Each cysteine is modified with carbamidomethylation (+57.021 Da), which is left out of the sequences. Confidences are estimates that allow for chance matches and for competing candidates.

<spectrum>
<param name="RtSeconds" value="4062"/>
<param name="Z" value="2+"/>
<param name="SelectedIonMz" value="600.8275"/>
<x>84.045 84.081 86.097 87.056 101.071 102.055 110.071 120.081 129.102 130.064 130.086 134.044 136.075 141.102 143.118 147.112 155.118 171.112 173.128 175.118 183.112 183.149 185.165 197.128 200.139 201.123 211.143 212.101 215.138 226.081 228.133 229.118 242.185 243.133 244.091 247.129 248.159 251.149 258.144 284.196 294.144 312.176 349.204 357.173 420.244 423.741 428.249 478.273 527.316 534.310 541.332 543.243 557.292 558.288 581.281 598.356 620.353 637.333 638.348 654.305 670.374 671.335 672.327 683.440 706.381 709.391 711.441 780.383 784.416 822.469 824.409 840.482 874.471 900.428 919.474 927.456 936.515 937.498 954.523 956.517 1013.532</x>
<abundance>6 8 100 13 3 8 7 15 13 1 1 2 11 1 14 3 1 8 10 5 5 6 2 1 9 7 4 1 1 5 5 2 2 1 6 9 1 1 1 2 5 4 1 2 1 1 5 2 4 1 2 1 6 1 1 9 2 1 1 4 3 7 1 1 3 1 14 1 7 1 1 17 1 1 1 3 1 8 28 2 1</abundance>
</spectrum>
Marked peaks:
- y1 +D, 134.044
- y2 +I, 247.129
- b2 +GL, 171.112
- b3 +I, 284.196
- b5 +KD, 527.316
- b6 +A, 598.356
- b7 +L, 711.441
- b8 +E, 840.482
- b9 +N, 954.523
- b10²⁺ +I, 534.310
- y2-H2O, 229.118
- y8-NH3, 900.428
- b8-H2O, 822.469
- b9-H2O, 936.515
- b9-NH3, 937.498
- a2, 143.118
- a7, 683.440
- NI-CO internal, 200.139
- LE-CO internal, 215.138
- EN-H2O internal, 226.081
- NI internal, 228.133
- IK internal, 242.185
- LE internal, 243.133
- EN internal, 244.091
- IKDA internal, 428.249
- Imm-E-H2O, 84.045
- Imm-K-NH3, 84.081
- Imm-L/I, 86.097
- Imm-N, 87.056
- Imm-E, 102.055
Putative IDs:
* GLIKDALENID [almost certain, 99%]
Modified residues: none
Elemental formula: C52H89N13O19
Calculated monoisotopic mass: 1199.6398 Da
Explained intensity: 63%
Bond coverage: 8 of 10
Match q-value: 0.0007
Measured neutral mass: 1199.640 Da
Order not fixed by the main ion series: G1-L2, K4-D5

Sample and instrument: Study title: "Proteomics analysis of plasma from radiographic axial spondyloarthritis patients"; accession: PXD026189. Material from Homo sapiens was analysed. The sample: material: depleted plasma; time: baseline; treatment: none (pre-treatment); clinical group: axial spondyloarthritis, responder. Proteins were subjected to digestion with trypsin. Analysis was carried out on Q Exactive HF.